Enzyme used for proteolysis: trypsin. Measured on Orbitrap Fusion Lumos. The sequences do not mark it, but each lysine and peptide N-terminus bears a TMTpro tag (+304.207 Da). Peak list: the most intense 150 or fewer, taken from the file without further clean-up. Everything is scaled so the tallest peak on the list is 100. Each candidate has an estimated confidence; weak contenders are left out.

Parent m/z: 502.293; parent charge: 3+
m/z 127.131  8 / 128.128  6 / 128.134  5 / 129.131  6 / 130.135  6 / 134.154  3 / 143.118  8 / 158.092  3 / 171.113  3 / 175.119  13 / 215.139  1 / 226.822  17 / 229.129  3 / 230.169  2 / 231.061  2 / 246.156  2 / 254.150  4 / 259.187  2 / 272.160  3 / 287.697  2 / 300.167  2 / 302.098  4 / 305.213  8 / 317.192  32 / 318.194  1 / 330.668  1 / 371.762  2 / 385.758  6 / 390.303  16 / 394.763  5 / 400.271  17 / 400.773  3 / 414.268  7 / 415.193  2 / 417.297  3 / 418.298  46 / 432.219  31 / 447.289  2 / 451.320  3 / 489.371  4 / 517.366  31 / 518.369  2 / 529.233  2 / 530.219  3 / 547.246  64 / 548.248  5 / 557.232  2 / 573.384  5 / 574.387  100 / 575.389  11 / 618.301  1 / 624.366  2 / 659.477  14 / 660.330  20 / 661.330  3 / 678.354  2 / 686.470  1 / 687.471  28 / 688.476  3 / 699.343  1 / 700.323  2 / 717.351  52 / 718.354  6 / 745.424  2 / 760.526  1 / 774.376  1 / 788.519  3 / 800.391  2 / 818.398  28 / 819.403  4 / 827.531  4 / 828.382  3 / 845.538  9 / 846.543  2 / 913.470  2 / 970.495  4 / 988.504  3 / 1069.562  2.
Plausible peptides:
  LVGLTGIDDAAR (almost certain, 99%)
Bond coverage: 11 of 11
Precursor neutral mass: 1503.857 Da
Order not shown by the fragments: none
Fragment assignments: b3 (574.387), y5 (547.246), y7 (717.351), b1 (418.298), y3 (317.192), b2 (517.366), y4 (432.219), y8 (818.398), b4 (687.471), y6 (660.330), a1 (390.303), a4 (659.477), y1 (175.119), b3 isotope (575.389), b6 (845.538), tag reporter (127.131), tag ion (305.213), GL-CO internal (143.118), tag reporter (129.131), tag reporter (128.128), tag reporter (130.135), y7 isotope (718.354), y5 isotope (548.248), tag reporter (128.134), GLT-H2O internal (254.150), y10-H2O (970.495), a2 (489.371), DDA internal (302.098), y8 isotope (819.403), b6-H2O (827.531), y5-NH3 (530.219), tag reporter (134.154), y6 isotope (661.330), b5 (788.519), y2-NH3 (229.129), GL internal (171.113), GLT internal (272.160), y1-NH3 (158.092), y10 (988.504), b4 isotope (688.476), b6 isotope (846.543), y3-NH3 (300.167), b2 isotope (518.369), y2 (246.156), y4-NH3 (415.193), y8-H2O (800.391), y11-H2O (1069.562), DD internal (231.061), y7-NH3 (700.323), y5-H2O (529.233), y9-H2O (913.470), y3 isotope (318.194), y6²⁺ (330.668), LT internal (215.139), y7-H2O (699.343), a5 (760.526)